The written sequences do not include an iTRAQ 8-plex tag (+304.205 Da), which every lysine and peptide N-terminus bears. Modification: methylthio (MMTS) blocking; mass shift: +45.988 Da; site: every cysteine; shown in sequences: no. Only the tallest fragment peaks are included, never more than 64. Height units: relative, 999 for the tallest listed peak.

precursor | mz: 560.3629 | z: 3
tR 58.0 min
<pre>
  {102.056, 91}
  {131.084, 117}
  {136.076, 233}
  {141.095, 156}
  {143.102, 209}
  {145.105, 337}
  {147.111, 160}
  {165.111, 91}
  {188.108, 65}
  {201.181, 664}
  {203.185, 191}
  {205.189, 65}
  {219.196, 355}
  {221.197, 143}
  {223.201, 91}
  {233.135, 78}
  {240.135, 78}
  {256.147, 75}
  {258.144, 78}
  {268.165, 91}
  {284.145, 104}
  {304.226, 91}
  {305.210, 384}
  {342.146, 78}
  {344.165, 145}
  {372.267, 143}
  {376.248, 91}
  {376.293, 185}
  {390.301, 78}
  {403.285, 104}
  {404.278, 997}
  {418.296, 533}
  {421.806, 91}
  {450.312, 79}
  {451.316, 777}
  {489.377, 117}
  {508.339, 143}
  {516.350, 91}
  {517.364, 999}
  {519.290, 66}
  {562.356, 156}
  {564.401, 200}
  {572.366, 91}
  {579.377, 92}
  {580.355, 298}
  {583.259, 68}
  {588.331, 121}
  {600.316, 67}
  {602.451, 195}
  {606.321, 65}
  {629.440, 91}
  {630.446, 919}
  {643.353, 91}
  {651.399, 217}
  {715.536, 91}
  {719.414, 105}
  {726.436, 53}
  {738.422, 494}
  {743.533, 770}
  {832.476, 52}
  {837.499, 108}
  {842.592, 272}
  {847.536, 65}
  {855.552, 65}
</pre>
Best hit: VLILVVSAEK
Probability: 0.90
PTMs: only the fixed ones
Elemental formula: C64[13C]14H139N17[15N]2O20
Mass error: -11.0 ppm
Share of listed intensity explained: 54%
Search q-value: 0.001
Protein: Diphosphomevalonate decarboxylase (MVD, P53602)
Species: Homo sapiens
Observed mass: 1678.067 Da
Order not shown by the fragments: none
Identified fragments:
- 517.364: b2
- 404.278: b1
- 630.446: b3
- 451.316: y1
- 743.533: b4
- 738.422: y4
- 305.210: tag ion
- 580.355: y2
- 842.592: b5
- 651.399: y3
- 602.451: a3
- 376.293: a1
- 562.356: y2-H2O
- 489.377: a2
- 837.499: y5
- 102.056: immonium E
- 715.536: a4
- 240.135: internal VSA-H2O
- 258.144: internal VSA

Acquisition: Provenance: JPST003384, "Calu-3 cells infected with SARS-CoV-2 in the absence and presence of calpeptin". Sampled organism(s): Homo sapiens. Sample details: strain: Calu-3; material: cells. Digest: trypsin. Instrument used: TripleTOF 5600.